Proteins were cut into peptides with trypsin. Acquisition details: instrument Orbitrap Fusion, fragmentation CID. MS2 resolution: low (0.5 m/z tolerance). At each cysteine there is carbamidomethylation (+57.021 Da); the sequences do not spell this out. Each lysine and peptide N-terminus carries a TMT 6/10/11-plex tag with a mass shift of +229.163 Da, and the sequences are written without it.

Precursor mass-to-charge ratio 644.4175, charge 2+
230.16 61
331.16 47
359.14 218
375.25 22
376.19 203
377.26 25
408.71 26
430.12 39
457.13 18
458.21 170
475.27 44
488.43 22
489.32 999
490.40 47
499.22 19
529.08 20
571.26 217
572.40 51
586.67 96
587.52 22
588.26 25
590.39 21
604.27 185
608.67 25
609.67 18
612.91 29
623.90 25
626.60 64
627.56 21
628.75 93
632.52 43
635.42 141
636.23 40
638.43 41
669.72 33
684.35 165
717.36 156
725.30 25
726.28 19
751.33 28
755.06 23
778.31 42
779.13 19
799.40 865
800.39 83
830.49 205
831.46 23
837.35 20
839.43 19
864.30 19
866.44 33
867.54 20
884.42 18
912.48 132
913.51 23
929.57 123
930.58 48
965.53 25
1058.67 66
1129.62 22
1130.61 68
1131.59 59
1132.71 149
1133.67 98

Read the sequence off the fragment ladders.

Converting the precursor at m/z 644.4175 (2+) to neutral mass gives 1286.820 Da.

y series read C-terminus first; origin at water plus a proton (19.018):
y1 376.19: +357.17 = K(+229.16)
y2 489.32: +113.13 = L/I
y3 604.27: +114.95 = D
y4 717.36: +113.09 = L/I
y5 830.49: +113.13 = L/I
y6 929.57: +99.08 = V
The last y ion falls 358.26 short of MH+, which corresponds to E with the terminal +229.16

Beginning at a proton (1.007), read the b ions from the N-terminus:
b1 359.14: +358.13 = E with the terminal +229.16
b2 458.21: +99.07 = V
b3 571.26: +113.05 = L/I
b4 684.35: +113.09 = L/I
b5 799.40: +115.05 = D
b6 912.48: +113.08 = L/I
Last b ion to MH+ minus water: 357.34 = K(+229.16)

EVLLDIK matches; calculated mass 1286.822 Da. The mass differences alone cannot distinguish L from I.

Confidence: high
Marked peaks:
- 331.16: a1
- 359.14: b1
- 376.19: y1
- 377.26: y1 iso1
- 430.12: a2
- 458.21: b2
- 489.32: y2
- 490.40: y2 iso1
- 571.26: b3
- 572.40: b3 iso1
- 604.27: y3
- 635.42: p-H2O++
- 684.35: b4
- 717.36: y4
- 799.40: b5
- 800.39: b5 iso1
- 830.49: y5
- 831.46: y5 iso1
- 912.48: b6
- 913.51: b6 iso1
- 929.57: y6
- 930.58: y6 iso1